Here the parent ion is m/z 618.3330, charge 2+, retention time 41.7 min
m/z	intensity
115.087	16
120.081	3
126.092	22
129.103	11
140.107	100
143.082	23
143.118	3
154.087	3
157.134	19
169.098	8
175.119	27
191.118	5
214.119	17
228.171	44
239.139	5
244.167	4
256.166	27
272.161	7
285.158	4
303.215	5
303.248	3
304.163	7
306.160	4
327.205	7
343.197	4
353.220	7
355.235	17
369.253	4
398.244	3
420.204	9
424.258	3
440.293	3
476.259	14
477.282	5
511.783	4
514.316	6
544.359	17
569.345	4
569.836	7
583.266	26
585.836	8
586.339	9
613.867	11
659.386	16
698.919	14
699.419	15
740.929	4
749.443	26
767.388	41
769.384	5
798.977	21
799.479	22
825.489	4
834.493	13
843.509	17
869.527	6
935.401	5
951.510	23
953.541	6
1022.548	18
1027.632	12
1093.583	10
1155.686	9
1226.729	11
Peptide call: AAAAK(prop)K(prop)YNMR - 0.90
PTMs: propionylation on K5 and propionylation on K6
Cleavages seen: 8 of 9
Protein: NADH dehydrogenase [ubiquinone] 1 beta subcomplex subunit 8, mitochondrial (NDUFB8, O95169)
Location: 49-58
Organism: Homo sapiens
Measured neutral mass: 1234.651 Da
Residues whose order the peaks leave open: none
Explained peaks: 115.087 (a2); 143.082 (b2); 175.119 (y1); 214.119 (b3); 285.158 (b4); 306.160 (y2); 327.205 (b6++); 398.244 (int AAAK(prop)); 420.204 (y3); 476.259 (y6++); 511.783 (y7++); 583.266 (y4); 767.388 (y5); 951.510 (y6); 1022.548 (y7); 1093.583 (y8)

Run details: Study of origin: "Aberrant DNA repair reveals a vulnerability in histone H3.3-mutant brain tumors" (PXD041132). Sample from Homo sapiens. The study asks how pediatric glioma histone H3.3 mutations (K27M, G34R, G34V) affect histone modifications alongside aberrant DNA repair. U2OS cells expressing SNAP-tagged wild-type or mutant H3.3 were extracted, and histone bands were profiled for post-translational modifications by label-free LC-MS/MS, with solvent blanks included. Sample details: strain: U2OS; material: cells (histone gel bands from total extract). Digestion protease: trypsin. Precursors were fragmented using HCD; instrument: Q Exactive HF.